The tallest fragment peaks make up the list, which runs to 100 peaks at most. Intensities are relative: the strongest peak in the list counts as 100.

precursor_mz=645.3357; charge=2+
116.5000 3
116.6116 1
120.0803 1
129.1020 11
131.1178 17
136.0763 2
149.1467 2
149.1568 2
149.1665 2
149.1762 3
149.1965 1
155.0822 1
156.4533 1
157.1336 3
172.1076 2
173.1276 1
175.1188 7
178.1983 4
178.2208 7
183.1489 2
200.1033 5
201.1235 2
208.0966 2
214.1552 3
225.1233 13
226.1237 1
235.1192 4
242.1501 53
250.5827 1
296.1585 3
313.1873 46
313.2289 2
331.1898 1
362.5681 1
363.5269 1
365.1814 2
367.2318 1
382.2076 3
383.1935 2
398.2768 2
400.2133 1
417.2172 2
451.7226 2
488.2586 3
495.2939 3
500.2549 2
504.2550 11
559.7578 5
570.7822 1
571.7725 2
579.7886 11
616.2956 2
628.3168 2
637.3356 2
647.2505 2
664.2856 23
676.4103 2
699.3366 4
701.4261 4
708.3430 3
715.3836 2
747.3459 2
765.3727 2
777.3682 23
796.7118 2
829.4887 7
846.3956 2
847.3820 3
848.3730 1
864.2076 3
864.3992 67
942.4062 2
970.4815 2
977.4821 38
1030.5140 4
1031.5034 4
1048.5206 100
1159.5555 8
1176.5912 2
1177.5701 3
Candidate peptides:
#1 IQALSLC(+57.02)SNQR: 0.99
Modifications: carbamidomethylation on C7 | Calculated mass: 1288.6558 Da | Bond coverage: 8 of 10 | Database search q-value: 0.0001 | Neutral mass: 1288.657 Da | Residues whose order the peaks leave open: I1-Q2, N9-Q10
Interpreted peaks: 172.1076 internal QA-CO, 173.1276 internal LS-CO, 175.1188 y1, 200.1033 internal QA, 201.1235 internal LS, 214.1552 a2, 225.1233 b2-NH3, 242.1501 b2, 296.1585 b3-NH3, 313.1873 b3, 417.2172 y3, 495.2939 b5-H2O, 504.2550 y4, 579.7886 y10-H2O++, 647.2505 y5-NH3, 664.2856 y5, 777.3682 y6, 846.3956 y7-H2O, 864.3992 y7, 977.4821 y8, 1030.5140 y9-H2O, 1031.5034 y9-NH3, 1048.5206 y9, 1159.5555 y10-NH3

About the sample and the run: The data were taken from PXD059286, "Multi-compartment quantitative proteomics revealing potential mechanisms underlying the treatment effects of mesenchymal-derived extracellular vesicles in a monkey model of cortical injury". Organism(s): Macaca mulatta. Sample details: material: depleted plasma; health: cortical injury of primary motor cortex; time: 14 days after injury (before second infusion). Proteins were digested with trypsin. Run on Orbitrap Fusion Lumos, fragmented with HCD.